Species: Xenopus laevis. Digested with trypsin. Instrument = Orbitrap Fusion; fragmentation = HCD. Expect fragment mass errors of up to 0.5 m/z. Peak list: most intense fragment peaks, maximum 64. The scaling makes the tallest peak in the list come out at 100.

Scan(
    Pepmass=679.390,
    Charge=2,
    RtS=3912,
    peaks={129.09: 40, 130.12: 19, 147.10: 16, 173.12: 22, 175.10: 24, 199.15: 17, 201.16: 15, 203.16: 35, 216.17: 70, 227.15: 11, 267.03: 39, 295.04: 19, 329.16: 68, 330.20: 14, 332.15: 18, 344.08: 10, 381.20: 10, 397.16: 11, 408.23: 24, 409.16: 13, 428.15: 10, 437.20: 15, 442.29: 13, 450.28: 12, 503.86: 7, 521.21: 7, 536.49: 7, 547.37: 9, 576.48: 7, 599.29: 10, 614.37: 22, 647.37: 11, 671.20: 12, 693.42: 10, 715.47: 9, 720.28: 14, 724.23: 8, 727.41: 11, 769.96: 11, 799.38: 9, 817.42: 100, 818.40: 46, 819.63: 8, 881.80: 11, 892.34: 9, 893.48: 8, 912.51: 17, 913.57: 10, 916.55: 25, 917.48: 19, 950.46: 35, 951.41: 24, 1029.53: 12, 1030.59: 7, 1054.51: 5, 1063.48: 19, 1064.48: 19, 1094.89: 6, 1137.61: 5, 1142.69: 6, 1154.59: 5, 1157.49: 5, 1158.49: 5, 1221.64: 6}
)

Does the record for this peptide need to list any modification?
No, nothing to report.

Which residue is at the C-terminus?
K, that is, lysine.

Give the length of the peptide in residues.
12 residues.

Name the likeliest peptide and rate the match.
TNLIVPPEIYAK
Chance of being right: 99%

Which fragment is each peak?
817.42	y7
216.17	b2
329.16	b3
818.40	y7 isotope
129.09	y1-H2O
916.55	y8
917.48	y8 isotope
199.15	b2-NH3
147.10	y1
201.16	y2-NH3
720.28	y6
442.29	b4
1029.53	y9
381.20	y3
799.38	y7-H2O
1030.59	y9 isotope
1142.69	y10

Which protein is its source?
acetyl-CoA carboxylase (acaca.S, A0A1L8H7I7), residues 277 to 288.

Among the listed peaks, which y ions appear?
y1, y3, y6, y7, y8, y9 and y10.

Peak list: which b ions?
b2, b3 and b4.